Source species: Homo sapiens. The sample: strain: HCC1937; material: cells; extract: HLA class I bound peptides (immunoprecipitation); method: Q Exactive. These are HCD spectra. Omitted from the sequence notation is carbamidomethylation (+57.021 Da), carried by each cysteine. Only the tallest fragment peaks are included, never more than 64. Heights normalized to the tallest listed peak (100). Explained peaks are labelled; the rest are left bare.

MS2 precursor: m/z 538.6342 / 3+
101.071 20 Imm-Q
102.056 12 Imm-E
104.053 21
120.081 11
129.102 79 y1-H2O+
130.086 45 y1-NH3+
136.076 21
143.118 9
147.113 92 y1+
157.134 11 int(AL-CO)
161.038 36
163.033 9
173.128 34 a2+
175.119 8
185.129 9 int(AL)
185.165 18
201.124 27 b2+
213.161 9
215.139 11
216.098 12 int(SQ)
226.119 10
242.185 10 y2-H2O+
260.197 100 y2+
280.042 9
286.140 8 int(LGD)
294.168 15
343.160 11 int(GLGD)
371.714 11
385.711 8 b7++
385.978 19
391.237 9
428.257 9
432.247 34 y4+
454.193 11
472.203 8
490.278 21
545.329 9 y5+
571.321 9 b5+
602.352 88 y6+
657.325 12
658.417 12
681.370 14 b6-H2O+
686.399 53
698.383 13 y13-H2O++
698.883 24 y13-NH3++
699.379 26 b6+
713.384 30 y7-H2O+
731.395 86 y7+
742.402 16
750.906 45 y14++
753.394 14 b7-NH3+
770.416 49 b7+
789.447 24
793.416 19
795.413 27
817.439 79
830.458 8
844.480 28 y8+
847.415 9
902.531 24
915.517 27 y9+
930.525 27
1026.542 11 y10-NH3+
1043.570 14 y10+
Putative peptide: LSQNKQALEGLGDLK
Chance of being right: 0.99
Also possible: none in contention
Formula: C69H120N20O24
Calculated mass: 1612.8784 Da
Precursor mass error: +1.4 ppm
Bonds covered: 11 of 14